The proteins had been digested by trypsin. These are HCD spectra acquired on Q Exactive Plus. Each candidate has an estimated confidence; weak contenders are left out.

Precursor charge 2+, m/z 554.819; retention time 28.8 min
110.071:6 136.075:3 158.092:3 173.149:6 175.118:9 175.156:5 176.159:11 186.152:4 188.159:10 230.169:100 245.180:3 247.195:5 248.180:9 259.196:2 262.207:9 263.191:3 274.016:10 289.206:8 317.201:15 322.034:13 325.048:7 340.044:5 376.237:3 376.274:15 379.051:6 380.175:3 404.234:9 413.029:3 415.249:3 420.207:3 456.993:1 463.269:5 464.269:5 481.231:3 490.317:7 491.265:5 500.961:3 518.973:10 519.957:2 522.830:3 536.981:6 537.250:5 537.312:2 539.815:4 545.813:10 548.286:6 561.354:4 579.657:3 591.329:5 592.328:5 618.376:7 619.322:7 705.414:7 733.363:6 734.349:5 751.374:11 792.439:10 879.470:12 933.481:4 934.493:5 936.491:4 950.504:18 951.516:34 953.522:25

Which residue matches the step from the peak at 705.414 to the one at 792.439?
A residue mass of 87.032, that of serine (S), matches the observed gap of 87.025.

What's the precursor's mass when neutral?
Using (m/z − 1.00728) × 2, the mass is 1107.623 Da.

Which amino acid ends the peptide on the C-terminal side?
Lysine (K)

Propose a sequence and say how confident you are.
(tmt)-SSSGANK(tmt)
ID confidence: 95%
Also possible: none

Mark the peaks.
230.169 [tag ion] | 289.206 [a(1)] | 317.201 [b(1)] | 376.237 [a(2)] | 376.274 [y(1)] | 404.234 [b(2)] | 463.269 [a(3)] | 490.317 [y(2)] | 491.265 [b(3)] | 545.813 [prec-H2O^2] | 548.286 [b(4)] | 561.354 [y(3)] | 591.329 [a(5)] | 618.376 [y(4)] | 619.322 [b(5)] | 705.414 [y(5)] | 733.363 [b(6)] | 792.439 [y(6)]

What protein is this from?
Probable JmjC domain-containing histone demethylation protein 2C (Jmjd1c, Q69ZK6), residues 1144 to 1150.

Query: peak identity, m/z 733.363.
m/z 733.363 corresponds to b(6), i.e. the first 6 residues (SSSGAN), charge 1+.